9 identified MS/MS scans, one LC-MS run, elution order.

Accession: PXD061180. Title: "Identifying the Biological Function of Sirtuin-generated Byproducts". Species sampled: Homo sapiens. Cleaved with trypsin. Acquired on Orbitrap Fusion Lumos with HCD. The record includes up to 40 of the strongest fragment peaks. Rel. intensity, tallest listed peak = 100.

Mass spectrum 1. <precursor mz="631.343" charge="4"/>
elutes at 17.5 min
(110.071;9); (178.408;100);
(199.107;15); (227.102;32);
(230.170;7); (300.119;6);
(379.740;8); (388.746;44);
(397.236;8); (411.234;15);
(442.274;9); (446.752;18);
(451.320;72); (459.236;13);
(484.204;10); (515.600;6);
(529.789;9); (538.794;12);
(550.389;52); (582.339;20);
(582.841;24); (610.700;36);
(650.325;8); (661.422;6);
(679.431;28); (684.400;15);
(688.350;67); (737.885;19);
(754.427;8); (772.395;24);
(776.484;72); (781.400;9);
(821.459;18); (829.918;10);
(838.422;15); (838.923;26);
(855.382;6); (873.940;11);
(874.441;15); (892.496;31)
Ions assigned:
* 776.484 = y4
* 451.320 = y1
* 688.350 = b10^2
* 550.389 = y2
* 388.746 = y4^2
* 227.102 = internal PE
* 892.496 = b5
* 679.431 = y3
* 838.923 = b13^2 M+1
* 772.395 = b12-H2O^2
* 737.885 = b11^2
* 821.459 = b4
* 446.752 = b5^2
* 411.234 = b4^2
* 199.107 = internal PE-CO
* 684.400 = b3
* 838.422 = b13^2
* 874.441 = b14^2 M+1
* 459.236 = b10^3
* 538.794 = b7^2
* 873.940 = b14^2
* 484.204 = internal PSPSD
* 781.400 = b12^2
* 442.274 = b1
* 529.789 = b7-H2O^2
* 110.071 = Imm-H
* 379.740 = y4-H2O^2
* 300.119 = internal PSD
* 661.422 = y3-H2O
Peptide candidates:
* (+304.21)-HLEHAPSPSDVSNAPEVK(+304.21) (prob. 99%)

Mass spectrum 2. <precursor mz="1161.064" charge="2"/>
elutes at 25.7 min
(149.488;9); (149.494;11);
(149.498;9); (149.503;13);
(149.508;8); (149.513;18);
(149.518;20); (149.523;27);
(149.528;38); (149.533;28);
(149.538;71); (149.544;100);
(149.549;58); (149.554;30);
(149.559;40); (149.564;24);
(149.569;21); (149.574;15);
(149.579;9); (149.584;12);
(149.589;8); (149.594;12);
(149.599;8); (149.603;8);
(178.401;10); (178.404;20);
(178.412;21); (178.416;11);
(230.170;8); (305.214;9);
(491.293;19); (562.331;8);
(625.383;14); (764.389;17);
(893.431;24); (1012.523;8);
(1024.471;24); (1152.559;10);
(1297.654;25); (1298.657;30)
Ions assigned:
* 1298.657 = y10 M+1
* 1297.654 = y10
* 893.431 = b5
* 1024.471 = b6
* 491.293 = b1
* 764.389 = b4
* 625.383 = y3
* 1152.559 = precursor-NH3^2
* 305.214 = tag ion
* 562.331 = b2
* 1012.523 = y7
Peptide candidates:
* (+304.21)-WASDEMPSTSNGESSK(+304.21) (prob. 90%)

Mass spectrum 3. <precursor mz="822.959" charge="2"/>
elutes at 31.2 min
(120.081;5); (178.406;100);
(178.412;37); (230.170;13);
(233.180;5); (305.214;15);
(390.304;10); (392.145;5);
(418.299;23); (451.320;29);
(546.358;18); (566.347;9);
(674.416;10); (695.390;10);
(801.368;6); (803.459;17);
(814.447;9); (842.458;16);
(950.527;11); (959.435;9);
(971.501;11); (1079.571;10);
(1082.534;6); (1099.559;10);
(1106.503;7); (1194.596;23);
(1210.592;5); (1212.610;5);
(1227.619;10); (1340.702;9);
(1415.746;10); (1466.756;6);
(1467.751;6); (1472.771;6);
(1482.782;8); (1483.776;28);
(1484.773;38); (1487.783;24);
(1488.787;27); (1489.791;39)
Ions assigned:
* 451.320 = y1
* 418.299 = b1
* 1194.596 = b7
* 546.358 = b2
* 803.459 = b4
* 842.458 = y4
* 305.214 = tag ion
* 950.527 = b5
* 971.501 = y5
* 1227.619 = y7
* 674.416 = b3
* 1099.559 = y6
* 695.390 = y3
* 390.304 = a1
* 1079.571 = b6
* 566.347 = y2
* 814.447 = precursor-NH3^2
* 1082.534 = y6-NH3
* 1210.592 = y7-NH3
* 120.081 = Imm-F
* 392.145 = internal FED
Peptide candidates:
* (+304.21)-LQQEFEDK(+304.21) (prob. 99%)

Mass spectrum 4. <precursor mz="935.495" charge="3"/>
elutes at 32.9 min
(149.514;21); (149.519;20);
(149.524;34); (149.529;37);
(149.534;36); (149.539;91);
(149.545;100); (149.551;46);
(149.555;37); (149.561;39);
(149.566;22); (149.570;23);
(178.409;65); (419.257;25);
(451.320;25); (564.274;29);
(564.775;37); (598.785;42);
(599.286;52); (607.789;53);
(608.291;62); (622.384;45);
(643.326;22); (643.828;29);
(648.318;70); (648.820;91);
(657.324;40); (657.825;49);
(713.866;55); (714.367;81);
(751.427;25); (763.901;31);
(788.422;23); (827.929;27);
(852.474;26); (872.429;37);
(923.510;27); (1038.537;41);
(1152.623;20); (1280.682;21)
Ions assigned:
* 648.820 = b10-H2O^2 M+1
* 714.367 = b11^2 M+1
* 648.318 = b10-H2O^2
* 608.291 = b9^2 M+1
* 713.866 = b11^2
* 607.789 = b9^2
* 599.286 = b9-H2O^2 M+1
* 657.825 = b10^2 M+1
* 622.384 = y3
* 598.785 = b9-H2O^2
* 1038.537 = y7
* 657.324 = b10^2
* 564.775 = b8^2 M+1
* 564.274 = b8^2
* 923.510 = y6
* 852.474 = y5
* 751.427 = y4
* 419.257 = b1
* 451.320 = y1
* 788.422 = b5
Peptide candidates:
* (+304.21)-NPNASHSDSVLVQIDATEGNK(+304.21) (prob. 99%)

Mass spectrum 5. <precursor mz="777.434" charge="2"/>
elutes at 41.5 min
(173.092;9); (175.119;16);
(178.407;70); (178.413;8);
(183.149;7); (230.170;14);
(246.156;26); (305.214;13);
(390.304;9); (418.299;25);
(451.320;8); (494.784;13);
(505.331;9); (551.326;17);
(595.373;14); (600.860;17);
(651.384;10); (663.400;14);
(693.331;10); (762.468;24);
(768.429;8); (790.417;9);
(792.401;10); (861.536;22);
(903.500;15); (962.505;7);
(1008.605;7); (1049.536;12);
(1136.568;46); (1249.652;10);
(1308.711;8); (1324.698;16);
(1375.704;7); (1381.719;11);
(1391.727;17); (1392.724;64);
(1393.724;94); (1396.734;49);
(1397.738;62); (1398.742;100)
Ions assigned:
* 1136.568 = y12
* 246.156 = y2
* 418.299 = b1
* 762.468 = b5
* 861.536 = b6
* 175.119 = y1
* 663.400 = b4
* 305.214 = tag ion
* 1049.536 = y11
* 693.331 = y7
* 792.401 = y8
* 390.304 = a1
* 505.331 = b2
* 768.429 = precursor-H2O^2
* 1308.711 = b11
* 962.505 = y10
* 1008.605 = b7
Peptide candidates:
* (+304.21)-LSSAVVFGGGEAR (prob. 99%)

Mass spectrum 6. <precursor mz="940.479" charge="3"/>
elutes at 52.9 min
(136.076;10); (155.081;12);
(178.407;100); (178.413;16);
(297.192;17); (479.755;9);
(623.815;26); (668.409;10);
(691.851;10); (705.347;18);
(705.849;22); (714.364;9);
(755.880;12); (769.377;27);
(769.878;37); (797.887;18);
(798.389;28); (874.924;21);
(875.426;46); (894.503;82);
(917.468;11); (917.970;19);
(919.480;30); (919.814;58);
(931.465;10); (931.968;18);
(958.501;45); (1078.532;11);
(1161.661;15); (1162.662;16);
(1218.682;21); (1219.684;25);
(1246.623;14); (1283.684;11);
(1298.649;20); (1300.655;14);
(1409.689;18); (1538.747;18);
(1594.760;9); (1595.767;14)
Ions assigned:
* 894.503 = y8-CH4SO
* 958.501 = y8
* 769.878 = b10^2 M+1
* 798.389 = b11^2 M+1
* 769.377 = b10^2
* 623.815 = b8^2
* 1219.684 = y12-CH4SO M+1
* 705.849 = b9^2 M+1
* 1218.682 = y12-CH4SO
* 874.924 = b13^2
* 797.887 = b11^2
* 1409.689 = b9
* 705.347 = b9^2
* 931.968 = b14^2 M+1
* 1162.662 = y11-CH4SO M+1
* 1161.661 = y11-CH4SO
* 1595.767 = b11 M+1
* 1246.623 = b8
* 1078.532 = b6
* 931.465 = b14^2
* 668.409 = y6-CH4SO
* 136.076 = Imm-Y
* 1594.760 = b11
* 479.755 = y8^2
Peptide candidates:
* (+304.21)-EREEETPAYQGPGIPELLSPM(+15.99)R (prob. 90%)

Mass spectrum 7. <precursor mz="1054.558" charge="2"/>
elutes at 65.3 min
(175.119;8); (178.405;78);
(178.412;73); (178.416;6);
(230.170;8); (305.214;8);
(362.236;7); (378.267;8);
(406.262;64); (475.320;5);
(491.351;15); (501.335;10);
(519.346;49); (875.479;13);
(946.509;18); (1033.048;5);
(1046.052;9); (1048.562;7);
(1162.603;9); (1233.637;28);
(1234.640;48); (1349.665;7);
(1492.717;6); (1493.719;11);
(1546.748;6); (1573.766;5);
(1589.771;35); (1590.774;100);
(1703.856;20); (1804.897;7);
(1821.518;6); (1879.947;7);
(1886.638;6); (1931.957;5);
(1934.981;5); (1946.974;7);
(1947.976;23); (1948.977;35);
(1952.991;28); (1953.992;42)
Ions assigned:
* 406.262 = b1
* 519.346 = b2
* 1589.771 = y14
* 1233.637 = y10
* 946.509 = y8
* 491.351 = a2
* 875.479 = b6
* 501.335 = b2-H2O
* 1046.052 = precursor-NH3^2
* 1162.603 = b8
* 378.267 = a1
* 175.119 = y1
* 305.214 = tag ion
* 1492.717 = y13
Peptide candidates:
* (+304.21)-TLPGSDWTPNAQFITR (prob. 90%)

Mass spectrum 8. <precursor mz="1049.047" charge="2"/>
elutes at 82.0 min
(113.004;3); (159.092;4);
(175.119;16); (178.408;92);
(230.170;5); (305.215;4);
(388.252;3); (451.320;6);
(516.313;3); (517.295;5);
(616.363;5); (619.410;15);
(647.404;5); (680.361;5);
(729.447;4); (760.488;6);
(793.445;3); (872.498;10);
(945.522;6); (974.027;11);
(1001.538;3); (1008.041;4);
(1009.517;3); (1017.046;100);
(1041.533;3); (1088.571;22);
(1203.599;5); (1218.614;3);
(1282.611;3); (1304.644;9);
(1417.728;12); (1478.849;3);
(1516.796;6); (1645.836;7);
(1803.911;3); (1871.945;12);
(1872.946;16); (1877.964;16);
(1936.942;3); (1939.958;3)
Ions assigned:
* 1017.046 = precursor-CH4SO^2
* 1088.571 = y9
* 175.119 = y1
* 1417.728 = y12
* 872.498 = y7
* 1304.644 = y11
* 1645.836 = y14
* 1516.796 = y13
* 945.522 = b6-CH4SO
* 616.363 = b3-CH4SO
* 680.361 = b3
* 1203.599 = y10
* 517.295 = b2-CH4SO
* 305.215 = tag ion
* 159.092 = Imm-W
* 729.447 = b4-CH4SO
* 516.313 = y4
* 1001.538 = y8
* 1218.614 = b9-CH4SO
* 1282.611 = b9
* 1009.517 = b6
* 793.445 = b4
Peptide candidates:
* (+304.21)-M(+15.99)EVLTDSEGWILIDR (prob. 99%)

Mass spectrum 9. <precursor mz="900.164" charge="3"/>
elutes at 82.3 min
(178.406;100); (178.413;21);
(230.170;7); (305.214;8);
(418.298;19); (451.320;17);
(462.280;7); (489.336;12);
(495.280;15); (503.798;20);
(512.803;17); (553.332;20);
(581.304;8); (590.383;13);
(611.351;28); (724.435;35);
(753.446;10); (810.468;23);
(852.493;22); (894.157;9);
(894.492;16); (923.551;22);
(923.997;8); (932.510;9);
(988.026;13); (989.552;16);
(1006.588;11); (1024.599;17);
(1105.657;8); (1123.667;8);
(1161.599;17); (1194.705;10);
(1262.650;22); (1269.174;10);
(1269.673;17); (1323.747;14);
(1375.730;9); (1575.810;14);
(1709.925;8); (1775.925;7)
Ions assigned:
* 724.435 = y3
* 611.351 = y2
* 810.468 = b5
* 852.493 = y4
* 1262.650 = y8
* 923.551 = b6
* 418.298 = b1
* 451.320 = y1
* 1024.599 = b7
* 1161.599 = y7
* 894.492 = precursor-NH3^3
* 989.552 = y5
* 495.280 = y5^2
* 1323.747 = b10
* 1575.810 = y11
* 590.383 = b3
* 988.026 = b16^2
* 489.336 = b2
* 1006.588 = b7-H2O
* 1194.705 = b9
* 753.446 = b4
* 1375.730 = y9
* 894.157 = precursor-H2O^3
* 1709.925 = b14
* 1123.667 = b8
* 923.997 = b15^2
* 1105.657 = b8-H2O
* 581.304 = y7^2
* 305.214 = tag ion
* 1775.925 = y13
Peptide candidates:
* (+304.21)-LATYGITVAELTGDHQLC(+57.02)K(+304.21) (prob. 99%)